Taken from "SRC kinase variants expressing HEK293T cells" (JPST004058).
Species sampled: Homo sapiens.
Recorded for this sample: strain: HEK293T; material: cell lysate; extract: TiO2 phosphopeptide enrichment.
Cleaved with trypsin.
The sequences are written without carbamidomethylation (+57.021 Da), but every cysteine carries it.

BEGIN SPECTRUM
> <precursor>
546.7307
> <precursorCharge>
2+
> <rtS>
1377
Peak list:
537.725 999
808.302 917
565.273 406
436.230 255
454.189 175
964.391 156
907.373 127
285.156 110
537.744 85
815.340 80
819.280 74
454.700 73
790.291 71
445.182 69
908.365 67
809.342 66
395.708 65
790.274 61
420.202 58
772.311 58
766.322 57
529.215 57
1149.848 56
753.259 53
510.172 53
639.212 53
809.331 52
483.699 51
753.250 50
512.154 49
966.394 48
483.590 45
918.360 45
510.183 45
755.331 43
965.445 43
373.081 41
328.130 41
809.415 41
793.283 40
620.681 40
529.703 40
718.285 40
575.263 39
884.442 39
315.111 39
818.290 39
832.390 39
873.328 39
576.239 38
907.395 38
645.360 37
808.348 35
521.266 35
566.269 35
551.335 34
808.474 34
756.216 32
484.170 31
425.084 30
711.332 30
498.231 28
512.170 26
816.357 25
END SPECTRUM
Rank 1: QGVY[Phospho]ENFR, probability 99%
Modifications: phosphorylation on Y4; Molecular formula: C45H66N13O17P; Share of listed intensity explained: 60%; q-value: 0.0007; Measured neutral mass: 1091.447 Da; Residues the ladder does not order: N6-R8
Interpreted peaks: prec-H2O(2+) (537.725), y5 (808.302), y4 (565.273), y3 (436.230), y6(2+) (454.189), y7 (964.391), y6 (907.373), b3 (285.156), y5-H2O (790.291), y6-H2O(2+) (445.182), b6-H2O (753.259), b4-H2O (510.172), b5-H2O (639.212), int Y[Phospho]E (373.081)